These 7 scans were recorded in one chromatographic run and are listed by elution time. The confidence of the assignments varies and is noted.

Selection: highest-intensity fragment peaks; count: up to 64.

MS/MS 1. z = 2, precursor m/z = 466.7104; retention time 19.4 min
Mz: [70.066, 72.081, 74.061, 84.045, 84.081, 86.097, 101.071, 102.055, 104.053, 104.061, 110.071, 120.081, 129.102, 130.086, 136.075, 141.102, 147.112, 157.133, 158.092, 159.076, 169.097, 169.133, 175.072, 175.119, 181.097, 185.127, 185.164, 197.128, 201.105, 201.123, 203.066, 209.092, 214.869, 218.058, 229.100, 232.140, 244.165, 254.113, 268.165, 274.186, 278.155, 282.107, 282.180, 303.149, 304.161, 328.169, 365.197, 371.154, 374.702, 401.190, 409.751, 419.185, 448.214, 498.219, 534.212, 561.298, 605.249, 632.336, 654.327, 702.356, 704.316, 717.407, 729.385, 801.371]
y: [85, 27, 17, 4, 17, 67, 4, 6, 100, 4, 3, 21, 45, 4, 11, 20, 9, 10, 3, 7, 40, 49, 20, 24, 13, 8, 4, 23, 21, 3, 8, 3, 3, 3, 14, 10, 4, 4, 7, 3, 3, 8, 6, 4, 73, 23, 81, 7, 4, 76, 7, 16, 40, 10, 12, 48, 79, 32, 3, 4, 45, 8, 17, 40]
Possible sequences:
#1 MPVADDER (very strong)
Molecular formula: C37H61N11O15S | Cleavages seen: 7 of 7
Fragment assignments: y1 = 175.119 | y2 = 304.161 | y3 = 419.185 | y4 = 534.212 | y5 = 605.249 | y6 = 704.316 | y7 = 801.371 | y7²⁺ = 401.190 | b2 = 229.100 | b3 = 328.169 | y1-NH3 = 158.092 | a2 = 201.105 | int(PV-CO) = 169.133 | int(PV) = 197.128 | int(PVA) = 268.165 | int(PVADD) = 498.219 | imm(P) = 70.066 | imm(V) = 72.081 | imm(E-H2O) = 84.045 | imm(E) = 102.055 | imm(M) = 104.053

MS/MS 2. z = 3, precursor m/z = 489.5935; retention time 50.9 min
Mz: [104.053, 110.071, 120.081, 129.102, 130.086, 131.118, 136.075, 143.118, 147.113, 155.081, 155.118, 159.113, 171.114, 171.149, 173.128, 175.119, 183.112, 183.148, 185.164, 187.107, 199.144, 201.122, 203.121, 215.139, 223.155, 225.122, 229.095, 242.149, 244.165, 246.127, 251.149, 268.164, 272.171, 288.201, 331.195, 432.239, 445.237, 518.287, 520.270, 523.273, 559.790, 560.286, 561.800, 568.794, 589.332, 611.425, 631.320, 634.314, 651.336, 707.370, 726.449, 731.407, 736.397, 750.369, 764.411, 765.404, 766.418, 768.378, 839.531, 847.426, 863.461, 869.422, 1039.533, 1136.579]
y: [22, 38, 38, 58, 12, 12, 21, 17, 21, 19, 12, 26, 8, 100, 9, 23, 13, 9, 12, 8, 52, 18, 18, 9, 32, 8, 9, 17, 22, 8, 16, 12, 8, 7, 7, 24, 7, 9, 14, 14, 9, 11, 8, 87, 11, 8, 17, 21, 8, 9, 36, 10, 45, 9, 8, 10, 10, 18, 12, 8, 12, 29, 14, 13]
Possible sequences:
#1 VVMPGITHWNSPK as its M+1 isotope (very strong)
Molecular formula: C67H104N18O17S | Cleavages seen: 10 of 12
Fragment assignments: y1 = 147.113 | y2 = 244.165 | y3 = 331.195 | y4 = 445.237 | y5 = 631.320 | y6 = 768.378 | y7 = 869.422 | y9 = 1039.533 | y9²⁺ = 520.270 | y10 = 1136.579 | y10²⁺ = 568.794 | y11²⁺ = 634.314 | b2 = 199.144 | y1-H2O = 129.102 | y1-NH3 = 130.086 | y6-H2O = 750.369 | y10-H2O²⁺ = 559.790 | y10-NH3²⁺ = 560.286 | a2 = 171.149 | int(GI-CO) = 143.118 | int(PG) = 155.081 | int(GI) = 171.114 | int(IT) = 215.139 | int(PGI) = 268.164 | imm(M) = 104.053 | imm(H) = 110.071

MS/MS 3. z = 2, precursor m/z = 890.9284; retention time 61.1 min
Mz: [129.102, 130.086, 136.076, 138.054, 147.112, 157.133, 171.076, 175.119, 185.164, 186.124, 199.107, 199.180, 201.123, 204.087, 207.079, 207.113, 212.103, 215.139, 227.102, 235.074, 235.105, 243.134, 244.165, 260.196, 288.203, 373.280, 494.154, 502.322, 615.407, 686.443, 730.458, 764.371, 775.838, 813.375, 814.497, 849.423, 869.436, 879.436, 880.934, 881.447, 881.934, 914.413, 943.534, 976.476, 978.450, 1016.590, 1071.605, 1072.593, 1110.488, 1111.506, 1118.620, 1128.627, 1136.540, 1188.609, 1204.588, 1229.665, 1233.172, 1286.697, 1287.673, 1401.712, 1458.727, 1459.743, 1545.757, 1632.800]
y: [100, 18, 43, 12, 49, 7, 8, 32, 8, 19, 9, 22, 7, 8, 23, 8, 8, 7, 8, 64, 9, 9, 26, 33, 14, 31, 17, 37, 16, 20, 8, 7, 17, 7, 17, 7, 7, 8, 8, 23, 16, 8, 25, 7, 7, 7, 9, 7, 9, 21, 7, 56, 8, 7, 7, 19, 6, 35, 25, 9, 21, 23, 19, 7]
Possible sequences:
#1 M[Oxidation]SSGDGTGQEQALELLK as its M+1 isotope (very strong)
Molecular formula: C72H122N20O30S | Cleavages seen: 16 of 16
Fragment assignments: y1 = 147.112 | y2 = 260.196 | y3 = 373.280 | y4 = 502.322 | y5 = 615.407 | y6 = 686.443 | y7 = 814.497 | y8 = 943.534 | y9 = 1071.605 | y10 = 1128.627 | y11 = 1229.665 | y12 = 1286.697 | y13 = 1401.712 | y14 = 1458.727 | y15 = 1545.757 | y16 = 1632.800 | b2 = 235.074 | b5 = 494.154 | y1-H2O = 129.102 | y1-NH3 = 130.086 | y15-H2O²⁺ = 764.371 | b2-CH4SO = 171.076 | a2 = 207.079 | int(LE-CO) = 215.139 | int(LE) = 243.134 | y14 isotope = 1459.743

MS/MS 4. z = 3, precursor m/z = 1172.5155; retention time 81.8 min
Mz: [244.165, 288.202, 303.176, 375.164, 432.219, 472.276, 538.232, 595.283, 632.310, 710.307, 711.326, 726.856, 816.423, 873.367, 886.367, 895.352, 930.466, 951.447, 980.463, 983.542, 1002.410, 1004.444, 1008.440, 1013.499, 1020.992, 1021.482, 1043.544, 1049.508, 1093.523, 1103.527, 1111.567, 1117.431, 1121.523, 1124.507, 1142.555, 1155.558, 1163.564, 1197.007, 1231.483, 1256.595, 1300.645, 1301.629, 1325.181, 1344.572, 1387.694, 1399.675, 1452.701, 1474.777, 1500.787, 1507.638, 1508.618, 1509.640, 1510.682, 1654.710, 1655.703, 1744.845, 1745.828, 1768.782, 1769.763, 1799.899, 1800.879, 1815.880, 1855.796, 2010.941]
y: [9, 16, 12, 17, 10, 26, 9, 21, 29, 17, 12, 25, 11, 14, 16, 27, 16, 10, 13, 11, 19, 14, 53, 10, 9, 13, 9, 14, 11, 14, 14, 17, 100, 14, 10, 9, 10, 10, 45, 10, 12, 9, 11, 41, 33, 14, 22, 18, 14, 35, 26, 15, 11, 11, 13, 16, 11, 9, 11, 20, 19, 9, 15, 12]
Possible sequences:
#1 HSAGYDTYILPYNYSNFYLNDEYDYEQR as its M+2 isotope (strong)
Molecular formula: C161H213N37O53 | Cleavages seen: 15 of 27
Fragment assignments: y2 = 303.176 | y3 = 432.219 | y4 = 595.283 | y5 = 710.307 | y6 = 873.367 | y7 = 1002.410 | y8 = 1117.431 | y9 = 1231.483 | y10 = 1344.572 | y11 = 1507.638 | y12 = 1654.710 | y14 = 1855.796 | y18²⁺ = 1197.007 | b8 = 895.352 | b9 = 1008.440 | b10 = 1121.523 | b10-H2O = 1103.527 | a10 = 1093.523 | int(PYN) = 375.164 | int(PYNY) = 538.232 | y12 isotope = 1655.703

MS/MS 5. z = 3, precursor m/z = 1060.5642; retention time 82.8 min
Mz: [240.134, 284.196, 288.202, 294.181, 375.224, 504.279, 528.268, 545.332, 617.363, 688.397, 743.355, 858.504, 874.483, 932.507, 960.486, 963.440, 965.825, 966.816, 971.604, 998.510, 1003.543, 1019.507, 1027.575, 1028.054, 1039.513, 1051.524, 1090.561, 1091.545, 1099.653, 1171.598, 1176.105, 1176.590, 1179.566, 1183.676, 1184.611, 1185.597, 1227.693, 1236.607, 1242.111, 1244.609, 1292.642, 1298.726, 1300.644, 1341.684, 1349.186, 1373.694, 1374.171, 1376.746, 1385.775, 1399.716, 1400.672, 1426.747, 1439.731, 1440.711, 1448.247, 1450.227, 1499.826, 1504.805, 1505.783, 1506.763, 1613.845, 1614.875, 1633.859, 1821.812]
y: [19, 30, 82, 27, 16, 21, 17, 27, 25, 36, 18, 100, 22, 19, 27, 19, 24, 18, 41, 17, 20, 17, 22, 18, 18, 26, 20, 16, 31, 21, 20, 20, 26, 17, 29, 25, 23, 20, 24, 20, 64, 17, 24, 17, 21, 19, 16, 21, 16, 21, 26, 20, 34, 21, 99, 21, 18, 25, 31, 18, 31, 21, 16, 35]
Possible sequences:
#1 AVLPTITDQSSAMHLNNSAQQLGLALTDLR as its M+1 isotope (very strong)
Molecular formula: C135H228N40O46S | Cleavages seen: 20 of 29
Fragment assignments: y2 = 288.202 | y4 = 504.279 | y5 = 617.363 | y6 = 688.397 | y8 = 858.504 | y9 = 971.604 | y10 = 1099.653 | y11 = 1227.693 | y12 = 1298.726 | y13 = 1385.775 | y14 = 1499.826 | y15 = 1613.845 | y17²⁺ = 932.507 | y23²⁺ = 1242.111 | y24²⁺ = 1292.642 | y25²⁺ = 1349.186 | y26²⁺ = 1399.716 | y27²⁺ = 1448.247 | y27³⁺ = 965.825 | y28²⁺ = 1504.805 | b3 = 284.196 | b12 = 1184.611 | y22-NH3²⁺ = 1176.105 | y27-NH3²⁺ = 1439.731 | int(PTITD) = 528.268

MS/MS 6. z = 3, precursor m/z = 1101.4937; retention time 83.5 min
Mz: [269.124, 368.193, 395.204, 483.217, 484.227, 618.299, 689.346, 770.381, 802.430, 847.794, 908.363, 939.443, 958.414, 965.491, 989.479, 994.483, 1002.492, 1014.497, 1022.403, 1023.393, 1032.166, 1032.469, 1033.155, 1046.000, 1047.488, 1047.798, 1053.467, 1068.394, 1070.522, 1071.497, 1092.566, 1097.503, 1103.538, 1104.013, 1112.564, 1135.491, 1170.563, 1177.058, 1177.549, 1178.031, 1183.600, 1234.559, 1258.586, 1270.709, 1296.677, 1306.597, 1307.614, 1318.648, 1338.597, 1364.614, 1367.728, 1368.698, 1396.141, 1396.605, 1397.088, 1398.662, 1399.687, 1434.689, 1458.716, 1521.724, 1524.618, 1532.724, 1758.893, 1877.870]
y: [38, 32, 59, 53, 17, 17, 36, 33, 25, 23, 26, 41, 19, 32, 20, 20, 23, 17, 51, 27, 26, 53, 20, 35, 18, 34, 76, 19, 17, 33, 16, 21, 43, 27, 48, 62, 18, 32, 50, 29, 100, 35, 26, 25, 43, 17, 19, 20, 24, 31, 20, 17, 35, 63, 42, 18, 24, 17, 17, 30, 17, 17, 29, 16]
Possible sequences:
#1 AAPN[Deamidated]GVDC[Carbamidomethyl]YFDNVGGEISSLVINHM[Oxidation]NDYGR as its M+1 isotope (moderate)
#2 AAPNGVDC[Carbamidomethyl]YFDNVGGEISSLVINHM[Oxidation]NDYGR as its M+2 isotope (very weak)
Either deamidation, or the instrument picked a heavier isotope.
Fragment assignments (best match): y3 = 395.204 | y7 = 908.363 | y8 = 1022.403 | y9 = 1135.491 | y10 = 1234.559 | y12 = 1434.689 | y13 = 1521.724 | y17 = 1877.870 | y17²⁺ = 939.443 | y19²⁺ = 1046.000 | y21²⁺ = 1177.058 | y22²⁺ = 1258.586 | y23²⁺ = 1338.597 | b26²⁺ = 1396.605 | y8-CH4SO = 958.414 | y9-CH4SO = 1071.497 | y10-CH4SO = 1170.563 | y23-CH4SO²⁺ = 1306.597

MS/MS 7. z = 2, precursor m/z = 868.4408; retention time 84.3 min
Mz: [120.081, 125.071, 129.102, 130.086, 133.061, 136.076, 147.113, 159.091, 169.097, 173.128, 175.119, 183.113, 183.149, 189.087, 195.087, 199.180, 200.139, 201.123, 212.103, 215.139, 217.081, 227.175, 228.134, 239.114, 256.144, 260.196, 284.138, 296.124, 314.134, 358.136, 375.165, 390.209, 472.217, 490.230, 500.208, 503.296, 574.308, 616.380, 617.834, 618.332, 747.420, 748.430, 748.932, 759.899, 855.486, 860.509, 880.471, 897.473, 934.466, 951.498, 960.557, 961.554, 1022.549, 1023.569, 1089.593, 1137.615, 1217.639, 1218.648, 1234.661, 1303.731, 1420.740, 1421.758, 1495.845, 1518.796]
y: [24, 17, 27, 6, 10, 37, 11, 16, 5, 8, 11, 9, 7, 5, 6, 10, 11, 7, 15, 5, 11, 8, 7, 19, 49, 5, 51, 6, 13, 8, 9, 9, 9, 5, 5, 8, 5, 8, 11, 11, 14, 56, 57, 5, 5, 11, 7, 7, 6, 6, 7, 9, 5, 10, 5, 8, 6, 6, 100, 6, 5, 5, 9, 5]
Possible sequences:
#1 SEPWPNYLMIISQR as its M+2 isotope (very strong)
Molecular formula: C79H120N20O22S | Cleavages seen: 11 of 13
Fragment assignments: y1 = 175.119 | y3 = 390.209 | y4 = 503.296 | y5 = 616.380 | y6 = 747.420 | y7 = 860.509 | y8 = 1023.569 | y9 = 1137.615 | y10 = 1234.661 | y10²⁺ = 617.834 | y11 = 1420.740 | b2 = 217.081 | b3 = 314.134 | b4 = 500.208 | y10-NH3 = 1217.639 | b3-H2O = 296.124 | a2 = 189.087 | a4 = 472.217 | int(PNY) = 375.165 | imm(Y) = 136.076 | imm(W) = 159.091 | y10²⁺ isotope = 618.332 | y6 isotope = 748.430 | y10-NH3 isotope = 1218.648

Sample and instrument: Organism of origin: Nasonia vitripennis. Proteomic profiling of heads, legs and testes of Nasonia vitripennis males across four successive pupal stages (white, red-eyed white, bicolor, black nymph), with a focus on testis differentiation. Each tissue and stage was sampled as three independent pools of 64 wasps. Digestion enzyme: trypsin. Analysis was carried out on Q Exactive HF.